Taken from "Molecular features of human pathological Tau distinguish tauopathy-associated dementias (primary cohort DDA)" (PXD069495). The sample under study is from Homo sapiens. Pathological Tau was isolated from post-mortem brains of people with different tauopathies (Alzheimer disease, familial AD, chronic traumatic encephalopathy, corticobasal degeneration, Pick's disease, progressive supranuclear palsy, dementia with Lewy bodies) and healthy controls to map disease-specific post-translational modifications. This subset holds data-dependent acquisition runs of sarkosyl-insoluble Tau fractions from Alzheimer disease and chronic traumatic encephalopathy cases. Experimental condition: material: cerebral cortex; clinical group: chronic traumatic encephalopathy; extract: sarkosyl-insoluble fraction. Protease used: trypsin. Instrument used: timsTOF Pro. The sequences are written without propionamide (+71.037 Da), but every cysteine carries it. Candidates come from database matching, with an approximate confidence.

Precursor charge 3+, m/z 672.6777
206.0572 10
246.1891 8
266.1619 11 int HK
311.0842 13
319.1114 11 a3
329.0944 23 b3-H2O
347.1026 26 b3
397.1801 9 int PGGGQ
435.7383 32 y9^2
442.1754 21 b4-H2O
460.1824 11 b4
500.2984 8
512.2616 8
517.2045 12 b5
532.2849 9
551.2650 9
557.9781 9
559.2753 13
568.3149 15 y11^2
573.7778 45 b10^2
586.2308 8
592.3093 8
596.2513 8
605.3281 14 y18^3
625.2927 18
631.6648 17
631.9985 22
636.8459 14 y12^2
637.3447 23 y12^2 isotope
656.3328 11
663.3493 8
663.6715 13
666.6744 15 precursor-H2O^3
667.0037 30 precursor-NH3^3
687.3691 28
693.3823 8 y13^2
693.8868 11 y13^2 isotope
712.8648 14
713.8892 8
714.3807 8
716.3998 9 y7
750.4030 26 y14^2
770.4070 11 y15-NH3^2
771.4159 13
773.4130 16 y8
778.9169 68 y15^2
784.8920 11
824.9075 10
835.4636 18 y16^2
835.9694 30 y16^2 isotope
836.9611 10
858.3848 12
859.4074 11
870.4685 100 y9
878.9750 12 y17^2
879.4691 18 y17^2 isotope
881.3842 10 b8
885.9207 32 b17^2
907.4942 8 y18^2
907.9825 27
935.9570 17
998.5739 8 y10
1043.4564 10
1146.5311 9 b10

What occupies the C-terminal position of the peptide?
Lysine, symbol K.

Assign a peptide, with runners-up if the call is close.
[+27.9949]-CGSLGNIHHKPGGGQVEVK
ID confidence: very likely
Not ruled out: nothing close